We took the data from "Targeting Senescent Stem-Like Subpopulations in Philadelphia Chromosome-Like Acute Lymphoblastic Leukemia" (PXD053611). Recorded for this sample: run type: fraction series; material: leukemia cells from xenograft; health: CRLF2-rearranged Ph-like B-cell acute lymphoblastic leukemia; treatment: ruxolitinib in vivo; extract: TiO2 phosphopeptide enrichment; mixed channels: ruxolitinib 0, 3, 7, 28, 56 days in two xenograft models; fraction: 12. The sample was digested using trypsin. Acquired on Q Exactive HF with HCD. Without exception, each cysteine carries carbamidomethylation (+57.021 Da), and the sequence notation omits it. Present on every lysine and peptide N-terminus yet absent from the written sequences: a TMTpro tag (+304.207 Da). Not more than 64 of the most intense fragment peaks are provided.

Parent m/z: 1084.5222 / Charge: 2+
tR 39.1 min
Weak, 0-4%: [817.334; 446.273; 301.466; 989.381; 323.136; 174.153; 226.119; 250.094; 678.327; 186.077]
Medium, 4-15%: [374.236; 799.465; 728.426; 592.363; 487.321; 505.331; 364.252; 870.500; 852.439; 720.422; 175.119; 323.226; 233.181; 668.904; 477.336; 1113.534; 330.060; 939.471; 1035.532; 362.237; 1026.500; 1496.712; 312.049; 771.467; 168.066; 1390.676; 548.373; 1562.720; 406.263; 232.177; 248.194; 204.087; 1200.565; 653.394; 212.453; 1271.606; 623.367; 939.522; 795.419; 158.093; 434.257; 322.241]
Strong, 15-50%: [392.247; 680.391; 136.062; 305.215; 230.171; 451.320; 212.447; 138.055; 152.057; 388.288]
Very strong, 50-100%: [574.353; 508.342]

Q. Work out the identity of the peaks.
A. 451.320 is y1, 508.342 is y2, 623.367 is y3, 680.391 is y4, 795.419 is y5, 852.439 is y6, 939.471 is y7, 1026.500 is y8, 1113.534 is y9, 1200.565 is y10, 1271.606 is y11, 1496.712 is y14, 392.247 is b1, 505.331 is b2, 487.321 is b2-H2O, 574.353 is b3-H3PO4, 728.426 is b5-H3PO4, 799.465 is b6-H3PO4, 870.500 is b7-H3PO4, 1390.676 is b13-H3PO4, 1562.720 is b15-H3PO4, 364.252 is a1, 477.336 is a2, 1035.532 is parent-H3PO4++, 226.119 is int PGA, 305.215 is whole tag

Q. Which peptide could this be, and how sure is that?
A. SLS(+79.97)PGAASSSSGDGDGK
Confidence: 0.99

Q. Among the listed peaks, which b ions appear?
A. b1 and b2.

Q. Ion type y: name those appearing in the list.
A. y1, y2, y3, y4, y5, y6, y7, y8, y9, y10, y11 and y14.

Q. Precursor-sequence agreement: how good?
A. The computed m/z is 1084.5218; the error is therefore +0.3 ppm.